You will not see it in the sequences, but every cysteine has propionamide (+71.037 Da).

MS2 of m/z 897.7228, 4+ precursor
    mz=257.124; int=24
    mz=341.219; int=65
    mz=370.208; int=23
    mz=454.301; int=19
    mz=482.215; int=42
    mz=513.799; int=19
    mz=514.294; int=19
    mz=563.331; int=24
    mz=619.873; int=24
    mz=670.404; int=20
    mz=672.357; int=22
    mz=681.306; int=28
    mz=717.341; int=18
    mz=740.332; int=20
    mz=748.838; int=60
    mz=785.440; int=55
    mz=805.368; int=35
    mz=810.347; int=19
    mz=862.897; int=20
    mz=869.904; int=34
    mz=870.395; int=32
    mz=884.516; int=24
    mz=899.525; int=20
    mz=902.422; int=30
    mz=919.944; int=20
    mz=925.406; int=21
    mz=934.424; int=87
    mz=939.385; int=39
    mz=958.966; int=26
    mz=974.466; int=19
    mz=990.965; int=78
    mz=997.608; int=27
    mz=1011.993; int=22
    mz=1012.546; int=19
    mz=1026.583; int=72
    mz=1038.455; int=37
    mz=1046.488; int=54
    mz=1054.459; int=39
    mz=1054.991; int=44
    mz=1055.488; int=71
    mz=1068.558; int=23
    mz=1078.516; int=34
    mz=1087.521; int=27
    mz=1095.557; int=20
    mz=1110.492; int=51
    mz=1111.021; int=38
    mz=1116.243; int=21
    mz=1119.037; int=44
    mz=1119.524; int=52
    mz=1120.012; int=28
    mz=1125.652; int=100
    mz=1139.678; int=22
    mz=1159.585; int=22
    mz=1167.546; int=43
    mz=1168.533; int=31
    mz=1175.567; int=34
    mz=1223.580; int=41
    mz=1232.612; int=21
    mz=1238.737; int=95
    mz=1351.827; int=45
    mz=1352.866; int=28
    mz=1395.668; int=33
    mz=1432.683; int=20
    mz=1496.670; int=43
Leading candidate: IQVLTDKIDVLLQQIEELGSEGKVEEAQGMM(ox)K - uncertain; or IQVLTDKIDVLLQQIEELGSEGKVEEAQGM(ox)MK - uncertain
From protein: Luc7-like protein 3 (LUC7L3, O95232); Position in protein: 129-160
Matched peaks, assuming the first: b10 = 1125.652, b11 = 1238.737, y17²⁺ = 934.424, y18²⁺ = 990.965, b9 = 1026.583, y19²⁺ isotope = 1055.488, b3 = 341.219, y14²⁺ = 748.838, y19-NH3²⁺ = 1046.488, b12 = 1351.827, y19²⁺ = 1054.991, y20²⁺ = 1119.037, y14 = 1496.670, y4 = 482.215, y11 = 1223.580, y8 = 939.385, y9 = 1038.455, y21²⁺ = 1175.567, y16²⁺ = 869.904, y17-CH4SO²⁺ = 902.422, y6 = 681.306, y18-CH4SO²⁺ = 958.966, b10²⁺ = 563.331, b11²⁺ = 619.873, int QQ = 257.124, int LQQ = 370.208, y11-CH4SO = 1159.585, y30³⁺ = 1116.243, y17-H2O²⁺ = 925.406, y14-CH4SO = 1432.683, y14-NH3²⁺ = 740.332, b9²⁺ = 513.799, y9-CH4SO = 974.466, b4 = 454.301, y7 = 810.347

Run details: Sample from Homo sapiens. Proteolysis was carried out with trypsin. Fragmentation: HCD; instrument: Q Exactive HF.